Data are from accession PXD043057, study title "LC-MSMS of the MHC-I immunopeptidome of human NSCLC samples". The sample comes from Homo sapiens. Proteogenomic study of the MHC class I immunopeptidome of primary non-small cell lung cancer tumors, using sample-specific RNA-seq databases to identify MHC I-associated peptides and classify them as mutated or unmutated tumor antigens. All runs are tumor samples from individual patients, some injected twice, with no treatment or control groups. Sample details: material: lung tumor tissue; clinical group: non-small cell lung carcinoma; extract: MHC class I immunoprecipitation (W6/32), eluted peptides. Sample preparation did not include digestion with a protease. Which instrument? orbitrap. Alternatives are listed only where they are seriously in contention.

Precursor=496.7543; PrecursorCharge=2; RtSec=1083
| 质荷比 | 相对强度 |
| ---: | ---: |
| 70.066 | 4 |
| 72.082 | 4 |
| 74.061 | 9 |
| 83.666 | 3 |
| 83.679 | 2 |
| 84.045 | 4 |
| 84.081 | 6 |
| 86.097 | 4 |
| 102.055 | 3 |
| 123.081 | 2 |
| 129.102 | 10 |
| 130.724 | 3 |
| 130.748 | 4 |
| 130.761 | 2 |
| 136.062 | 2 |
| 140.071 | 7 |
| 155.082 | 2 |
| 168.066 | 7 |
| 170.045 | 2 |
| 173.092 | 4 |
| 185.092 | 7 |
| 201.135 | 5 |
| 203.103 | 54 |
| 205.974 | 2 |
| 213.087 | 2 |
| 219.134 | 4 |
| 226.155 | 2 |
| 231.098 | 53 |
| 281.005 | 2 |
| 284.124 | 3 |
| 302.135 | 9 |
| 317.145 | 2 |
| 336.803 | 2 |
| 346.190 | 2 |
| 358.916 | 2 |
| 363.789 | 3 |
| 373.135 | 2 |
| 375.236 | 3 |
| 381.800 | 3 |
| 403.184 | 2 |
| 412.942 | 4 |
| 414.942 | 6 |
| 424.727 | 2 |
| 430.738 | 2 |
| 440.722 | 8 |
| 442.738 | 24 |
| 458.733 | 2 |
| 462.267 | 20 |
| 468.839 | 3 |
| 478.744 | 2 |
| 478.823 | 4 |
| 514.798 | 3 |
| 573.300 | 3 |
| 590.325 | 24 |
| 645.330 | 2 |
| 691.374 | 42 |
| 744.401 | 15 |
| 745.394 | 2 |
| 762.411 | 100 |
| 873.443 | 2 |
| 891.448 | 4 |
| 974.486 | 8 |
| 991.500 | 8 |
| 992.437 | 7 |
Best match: TEATQSRTV
Confidence: almost certain
PTMs: none; Formula: C39H69N13O17; Protein match: GON-4-like protein (GON4L, Q3T8J9); Species: Homo sapiens
Ion assignments: 762.411 = y7 | 203.103 = a2 | 231.098 = b2 | 691.374 = y6 | 590.325 = y5 | 462.267 = y4 | 744.401 = y7-18 | 74.061 = a1 | 302.135 = b3 | 219.134 = y2 | 84.045 = immonium E-18 | 891.448 = y8 | 72.082 = immonium V | 173.092 = int(AT) | 573.300 = y5-17 | 284.124 = b3-18 | 102.055 = immonium E | 375.236 = y3 | 317.145 = int(TQS) | 213.087 = b2-18 | 155.082 = int(AT-18) | 403.184 = b4 | 346.190 = y6^2+ | 873.443 = y8-18